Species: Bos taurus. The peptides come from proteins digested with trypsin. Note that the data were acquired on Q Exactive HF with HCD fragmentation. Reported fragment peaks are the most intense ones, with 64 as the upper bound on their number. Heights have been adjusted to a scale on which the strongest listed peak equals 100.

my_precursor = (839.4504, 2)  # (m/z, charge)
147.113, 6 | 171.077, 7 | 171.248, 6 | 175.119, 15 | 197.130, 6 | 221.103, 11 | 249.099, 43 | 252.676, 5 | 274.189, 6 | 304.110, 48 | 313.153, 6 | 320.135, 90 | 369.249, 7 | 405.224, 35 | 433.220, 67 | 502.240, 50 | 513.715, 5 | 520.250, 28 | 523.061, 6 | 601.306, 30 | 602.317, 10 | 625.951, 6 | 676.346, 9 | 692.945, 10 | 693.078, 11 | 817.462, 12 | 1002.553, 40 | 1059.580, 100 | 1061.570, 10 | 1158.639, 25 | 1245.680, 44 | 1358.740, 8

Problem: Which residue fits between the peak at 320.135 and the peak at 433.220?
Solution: Between the peaks lies a gap of 113.085, matching leucine or isoleucine (L/I), for which the residue mass is 113.084.

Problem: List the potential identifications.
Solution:
  [Gln->pyro-Glu]-QHALSVGPQTTTLSVR | very strong

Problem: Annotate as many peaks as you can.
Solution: {"y1": 175.119, "y2": 274.189, "y9": 1002.553, "y10": 1059.580, "y11": 1158.639, "y12": 1245.680, "b2": 249.099, "b3": 320.135, "b4": 433.220, "b5": 520.250, "b7": 676.346, "b5-H2O": 502.240, "b6-H2O": 601.306, "a2": 221.103, "a4": 405.224}

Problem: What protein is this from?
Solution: Collagen alpha-1(XII) chain (COL12A1, F1N401), residues 377 to 392.

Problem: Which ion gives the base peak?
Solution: Identity of m/z 1059.580: y10 - the last 10 residues (GPQTTTLSVR), charge 1+.